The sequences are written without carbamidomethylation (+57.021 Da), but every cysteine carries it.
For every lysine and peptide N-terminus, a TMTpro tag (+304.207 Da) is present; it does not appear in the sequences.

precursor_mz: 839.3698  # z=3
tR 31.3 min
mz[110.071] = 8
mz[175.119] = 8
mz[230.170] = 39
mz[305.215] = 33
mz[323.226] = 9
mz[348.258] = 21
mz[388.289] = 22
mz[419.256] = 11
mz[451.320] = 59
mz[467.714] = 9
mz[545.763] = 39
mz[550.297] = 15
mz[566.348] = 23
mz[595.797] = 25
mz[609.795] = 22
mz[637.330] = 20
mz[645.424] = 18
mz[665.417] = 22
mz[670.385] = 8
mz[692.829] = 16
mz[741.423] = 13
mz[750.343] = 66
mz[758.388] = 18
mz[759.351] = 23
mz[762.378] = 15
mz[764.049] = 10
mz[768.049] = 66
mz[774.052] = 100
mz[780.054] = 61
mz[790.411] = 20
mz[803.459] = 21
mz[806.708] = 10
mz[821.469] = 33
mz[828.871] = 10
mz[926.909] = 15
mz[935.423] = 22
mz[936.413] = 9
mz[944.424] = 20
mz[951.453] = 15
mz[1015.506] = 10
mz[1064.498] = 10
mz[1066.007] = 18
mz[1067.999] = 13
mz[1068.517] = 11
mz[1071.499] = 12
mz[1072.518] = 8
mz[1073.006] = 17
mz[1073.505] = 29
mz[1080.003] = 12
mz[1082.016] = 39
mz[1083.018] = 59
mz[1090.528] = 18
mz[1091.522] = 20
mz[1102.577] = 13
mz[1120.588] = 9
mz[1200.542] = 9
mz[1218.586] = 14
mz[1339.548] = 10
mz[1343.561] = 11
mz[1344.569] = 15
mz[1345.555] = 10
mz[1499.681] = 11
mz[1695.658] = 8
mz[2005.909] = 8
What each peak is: 451.320: y_1 +K, 566.348: y_2 +D, 665.417: y_3 +V, 419.256: b_1 +N, 550.297: b_2 +M, 637.330: b_3 +S, 467.714: b_5^2 +HC, 1090.528: b_6 +R, 545.763: b_6^2, 1218.586: b_7 +Q, 609.795: b_7^2, 821.469: y_5-H3PO4, 1200.542: y_8-H3PO4, 1072.518: b_6-H2O, 1073.505: b_6-NH3, 692.829: b_9-H3PO4^2, 1499.681: b_10-H3PO4, 750.343: b_10-H3PO4^2, 926.909: b_13-H3PO4^2, 806.708: parent-H3PO4^3, 110.071: imm. H, 305.215: intact tag
Best candidate: NMSHCRQPS(ph)DSS(ph)VDK (80%); NMSHCRQPS(ph)DS(ph)SVDK (20%)
Positional isomers that this scan does not fully resolve.
Protein's organism: Homo sapiens

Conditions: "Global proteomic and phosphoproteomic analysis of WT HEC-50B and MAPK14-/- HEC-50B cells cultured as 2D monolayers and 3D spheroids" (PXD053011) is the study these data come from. Organism: Homo sapiens. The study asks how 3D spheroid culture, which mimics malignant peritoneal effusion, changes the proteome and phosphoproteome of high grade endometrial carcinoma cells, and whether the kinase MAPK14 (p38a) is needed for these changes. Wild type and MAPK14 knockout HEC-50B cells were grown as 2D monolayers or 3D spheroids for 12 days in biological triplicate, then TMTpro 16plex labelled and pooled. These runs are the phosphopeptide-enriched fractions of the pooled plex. The sample: strain: HEC-50B; material: cells; time: 12 days culture; extract: phosphopeptides (Fe-NTA enrichment); mixed conditions: wild type and MAPK14 knockout, 2D monolayer and 3D spheroid; fraction: 3. The sample was digested using trypsin. Instrument = Orbitrap Exploris 480; fragmentation = HCD.